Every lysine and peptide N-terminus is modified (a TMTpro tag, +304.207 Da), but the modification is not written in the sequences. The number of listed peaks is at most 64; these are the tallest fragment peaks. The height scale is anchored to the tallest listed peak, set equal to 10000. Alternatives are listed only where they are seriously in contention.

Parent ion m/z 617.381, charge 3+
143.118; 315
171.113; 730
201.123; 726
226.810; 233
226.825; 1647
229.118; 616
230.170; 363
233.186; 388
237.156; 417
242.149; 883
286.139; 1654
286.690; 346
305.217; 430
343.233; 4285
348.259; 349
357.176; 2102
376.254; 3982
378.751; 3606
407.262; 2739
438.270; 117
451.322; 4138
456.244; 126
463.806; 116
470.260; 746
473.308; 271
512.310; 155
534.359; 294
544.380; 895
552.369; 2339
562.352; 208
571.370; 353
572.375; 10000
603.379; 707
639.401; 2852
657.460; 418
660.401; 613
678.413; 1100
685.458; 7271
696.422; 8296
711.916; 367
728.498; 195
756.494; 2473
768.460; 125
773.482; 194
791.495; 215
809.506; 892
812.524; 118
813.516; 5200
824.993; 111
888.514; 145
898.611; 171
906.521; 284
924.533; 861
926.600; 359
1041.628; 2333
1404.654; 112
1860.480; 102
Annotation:
451.322,y1 +K
552.369,y2 +T
639.401,y3 +S
696.422,y4 +G
809.506,y5 +I
924.533,y6 +D
376.254,b1 +A
473.308,b2 +P
572.375,b3 +V
685.458,b4 +L
756.494,b5 +A
813.516,b6 +G
926.600,b7 +L
1041.628,b8 +D
534.359,y2-H2O
678.413,y4-H2O
791.495,y5-H2O
906.521,y6-H2O
348.259,a1
544.380,a3
657.460,a4
728.498,a5
898.611,a7
143.118,internal-GL-CO
171.113,internal-GL
201.123,internal-LD-CO
229.118,internal-LD
242.149,internal-LAG
286.139,internal-GLD
357.176,internal-AGLD
438.270,internal-PVLAG
305.217,intact tag
Best hit: APVLAGLDIGSTK
Probability correct: 99%
Lower-ranked matches: none in contention
PTMs: only the fixed ones; Share of listed intensity explained: 77%; Bond coverage: 12 of 12; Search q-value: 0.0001; Source protein: Cell division protein FtsA (ftsA, Q6MIG8); Location: 8-20

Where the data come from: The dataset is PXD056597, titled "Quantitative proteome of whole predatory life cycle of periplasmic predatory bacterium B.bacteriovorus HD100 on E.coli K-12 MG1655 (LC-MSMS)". Species sampled: Bdellovibrio bacteriovorus HD100. Sample details: strain: HD100 and K-12 MG1655; material: cell pellet; genotype: wild type; medium: Ca/HEPES buffer. Protein digestion was performed with trypsin. Instrument: Orbitrap Fusion Lumos.